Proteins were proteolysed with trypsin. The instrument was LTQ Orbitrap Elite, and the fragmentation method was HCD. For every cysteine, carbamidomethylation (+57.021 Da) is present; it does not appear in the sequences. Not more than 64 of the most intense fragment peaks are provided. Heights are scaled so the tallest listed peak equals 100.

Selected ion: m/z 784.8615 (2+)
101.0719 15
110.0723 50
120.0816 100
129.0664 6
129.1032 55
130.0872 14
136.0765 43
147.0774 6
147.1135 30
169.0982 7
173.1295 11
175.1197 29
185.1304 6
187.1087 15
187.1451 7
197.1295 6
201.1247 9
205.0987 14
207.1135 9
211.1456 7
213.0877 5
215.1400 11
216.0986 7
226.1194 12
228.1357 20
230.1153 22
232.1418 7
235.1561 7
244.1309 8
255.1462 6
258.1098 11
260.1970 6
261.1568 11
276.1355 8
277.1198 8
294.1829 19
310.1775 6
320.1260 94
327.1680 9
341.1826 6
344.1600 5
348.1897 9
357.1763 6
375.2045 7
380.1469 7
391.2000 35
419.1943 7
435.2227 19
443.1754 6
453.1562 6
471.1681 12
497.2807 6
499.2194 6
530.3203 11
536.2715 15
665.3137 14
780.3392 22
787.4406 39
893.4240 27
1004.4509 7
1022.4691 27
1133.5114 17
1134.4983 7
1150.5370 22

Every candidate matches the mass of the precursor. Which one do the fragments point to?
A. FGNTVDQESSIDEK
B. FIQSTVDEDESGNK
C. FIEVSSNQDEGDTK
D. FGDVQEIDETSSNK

It's D: FGDVQEIDETSSNK. How many b and y ions match? 2 for A, 2 for B, 2 for C and 14 for D.

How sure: 99%
Peak annotations:
ion	m/z
imm. F	120.0816
b3	320.1260
y1-H2O	129.1032
a4	391.2000
y1	147.1135
y8	893.4240
y9	1022.4691
internal QE-CO	230.1153
y7	780.3392
y10	1150.5370
internal VQ	228.1357
y4	435.2227
y10-NH3	1133.5114
imm. Q	101.0719
y5	536.2715
b2	205.0987
y6	665.3137
y1-NH3	130.0872
internal QE	258.1098
y2	261.1568
y3	348.1897
y2-NH3	244.1309
b10	1134.4983
b4	419.1943
y9-H2O	1004.4509
internal VQE	357.1763